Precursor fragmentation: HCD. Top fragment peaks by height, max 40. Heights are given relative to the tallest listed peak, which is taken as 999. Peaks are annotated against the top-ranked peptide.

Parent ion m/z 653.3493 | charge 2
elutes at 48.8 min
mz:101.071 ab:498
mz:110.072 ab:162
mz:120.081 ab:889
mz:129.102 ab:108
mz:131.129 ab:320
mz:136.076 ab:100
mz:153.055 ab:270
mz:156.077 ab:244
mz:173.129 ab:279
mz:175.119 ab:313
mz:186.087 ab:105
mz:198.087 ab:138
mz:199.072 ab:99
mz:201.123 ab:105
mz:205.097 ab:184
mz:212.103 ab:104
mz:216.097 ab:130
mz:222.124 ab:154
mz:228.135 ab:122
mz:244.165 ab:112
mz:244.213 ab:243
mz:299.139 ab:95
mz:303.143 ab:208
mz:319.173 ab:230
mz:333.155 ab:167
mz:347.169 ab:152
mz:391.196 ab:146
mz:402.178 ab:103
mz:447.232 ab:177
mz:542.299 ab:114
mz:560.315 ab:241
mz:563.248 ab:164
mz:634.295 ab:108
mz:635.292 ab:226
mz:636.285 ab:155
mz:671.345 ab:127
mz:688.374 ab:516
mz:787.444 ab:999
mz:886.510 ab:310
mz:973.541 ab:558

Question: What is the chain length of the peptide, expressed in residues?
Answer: It has 12 residues.

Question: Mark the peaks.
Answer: 787.444 y7 | 120.081 imm. F | 973.541 y9 | 688.374 y6 | 101.071 imm. Q | 175.119 y1 | 886.510 y8 | 560.315 y5 | 319.173 y3 | 205.097 b2 | 447.232 y4 | 333.155 b3 | 198.087 int(QS-H2O) | 216.097 int(QS) | 671.345 y6-NH3 | 228.135 int(VQ) | 542.299 y5-H2O | 186.087 int(GQ) | 402.178 b4-H2O

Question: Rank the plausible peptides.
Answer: FGQSVVQLQGSR (0.99)

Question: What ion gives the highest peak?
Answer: m/z 787.444: y7, the last 7 residues (VQLQGSR), charge 1+.